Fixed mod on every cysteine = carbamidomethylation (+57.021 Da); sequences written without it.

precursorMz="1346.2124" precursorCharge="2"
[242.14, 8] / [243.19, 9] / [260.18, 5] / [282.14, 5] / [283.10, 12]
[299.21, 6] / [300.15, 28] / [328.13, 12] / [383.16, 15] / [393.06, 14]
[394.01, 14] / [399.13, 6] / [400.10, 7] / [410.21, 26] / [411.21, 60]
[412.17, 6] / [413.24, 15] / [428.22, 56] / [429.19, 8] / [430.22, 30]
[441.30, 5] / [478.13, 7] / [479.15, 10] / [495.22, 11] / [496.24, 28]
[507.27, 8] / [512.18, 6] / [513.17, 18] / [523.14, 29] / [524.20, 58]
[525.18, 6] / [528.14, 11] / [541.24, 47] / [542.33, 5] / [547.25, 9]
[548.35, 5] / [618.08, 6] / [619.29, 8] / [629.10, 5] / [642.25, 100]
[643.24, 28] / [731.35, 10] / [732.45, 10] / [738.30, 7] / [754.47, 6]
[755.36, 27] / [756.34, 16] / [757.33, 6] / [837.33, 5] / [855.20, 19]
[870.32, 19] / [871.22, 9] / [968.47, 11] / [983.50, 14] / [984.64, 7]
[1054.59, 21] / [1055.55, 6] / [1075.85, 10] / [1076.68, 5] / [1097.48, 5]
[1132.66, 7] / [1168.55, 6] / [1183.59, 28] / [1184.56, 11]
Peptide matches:
* QNGQIPETAEDLVIEAIDIPDGLLK [low]
* QNGQIPETAEDLVIEAIDLPDGLLK [low]
I/L variants: identical fragment masses.
Precursor neutral mass: 2690.410 Da
Marked peaks, taking the likeliest candidate: [(260.18, "y2"), (430.22, "y4"), (642.25, "y6"), (755.36, "y7"), (870.32, "y8"), (983.50, "y9"), (1054.59, "y10"), (1183.59, "y11"), (1132.66, "y21^2+"), (300.15, "b3"), (428.22, "b4"), (541.24, "b5"), (242.14, "y2-18"), (413.24, "y4-17"), (738.30, "y7-17"), (282.14, "b3-18"), (283.10, "b3-17"), (410.21, "b4-18"), (411.21, "b4-17"), (523.14, "b5-18"), (524.20, "b5-17"), (400.10, "a4"), (513.17, "a5"), (243.19, "b2 or y2-17"), (429.19, "b4 13C"), (525.18, "b5-17 13C"), (542.33, "b5 13C"), (643.24, "y6 13C"), (756.34, "y7 13C"), (871.22, "y8 13C"), (984.64, "y9 13C"), (1055.55, "y10 13C"), (1184.56, "y11 13C")]

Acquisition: Sample species: Bacillus subtilis subsp. subtilis NCIB 3610 = ATCC 6051 = DSM 10. Sample conditions: strain: NCIB 3610; material: pellicle biofilm cells; time: 28 h. Peptides were produced with trypsin as the protease. Fragment ions were generated by HCD. Fragment masses are of low resolution, good to about 0.5 m/z.